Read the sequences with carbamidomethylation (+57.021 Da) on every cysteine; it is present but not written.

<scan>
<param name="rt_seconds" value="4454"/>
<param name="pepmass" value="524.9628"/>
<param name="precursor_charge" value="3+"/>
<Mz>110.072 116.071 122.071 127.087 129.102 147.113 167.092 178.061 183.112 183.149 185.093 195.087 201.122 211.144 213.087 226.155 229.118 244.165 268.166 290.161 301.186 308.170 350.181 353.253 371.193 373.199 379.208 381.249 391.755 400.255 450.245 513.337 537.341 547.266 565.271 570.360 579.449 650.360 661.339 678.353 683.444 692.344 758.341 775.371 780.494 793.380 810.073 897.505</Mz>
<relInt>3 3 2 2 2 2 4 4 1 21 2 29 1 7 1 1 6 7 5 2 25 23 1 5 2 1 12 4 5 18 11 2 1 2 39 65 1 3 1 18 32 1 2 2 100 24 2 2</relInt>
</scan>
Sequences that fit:
1. GHLAADLDPLGIVGPK (secure)
Calculated mass: 1571.8671 Da
Precursor error: -0.4 ppm
Explained intensity: 94%
Bonds covered: 14 of 15
Protein's organism: Drosophila melanogaster
Neutral mass: 1571.867 Da
Fragment ions: 110.072 is Imm-H; 129.102 is y1-H2O; 147.113 is y1; 167.092 is a2; 183.149 is internal PL-CO; 185.093 is internal DP-CO; 195.087 is b2; 201.122 is internal DL-CO; 211.144 is internal PL; 213.087 is internal DP; 226.155 is y2-H2O; 229.118 is internal DL; 244.165 is y2; 268.166 is internal PLG; 290.161 is b3-H2O; 301.186 is y3; 308.170 is b3; 371.193 is internal LAAD; 379.208 is b4; 381.249 is internal PLGI; 400.255 is y4; 450.245 is b5; 513.337 is y5; 537.341 is internal PLGIVG; 547.266 is b6-H2O; 565.271 is b6; 570.360 is y6; 650.360 is a7; 678.353 is b7; 683.444 is y7; 775.371 is b8-H2O; 780.494 is y8; 793.380 is b8

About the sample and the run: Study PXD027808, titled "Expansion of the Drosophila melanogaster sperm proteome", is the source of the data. Organism(s): Drosophila melanogaster. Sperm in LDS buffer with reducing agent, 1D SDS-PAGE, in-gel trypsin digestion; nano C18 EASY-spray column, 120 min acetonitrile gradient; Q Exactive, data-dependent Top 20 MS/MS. Experimental condition: strain: w1118; material: sperm from seminal vesicles; time: 7 days old; medium: cornmeal medium. Enzyme: trypsin. Measured on Q Exactive.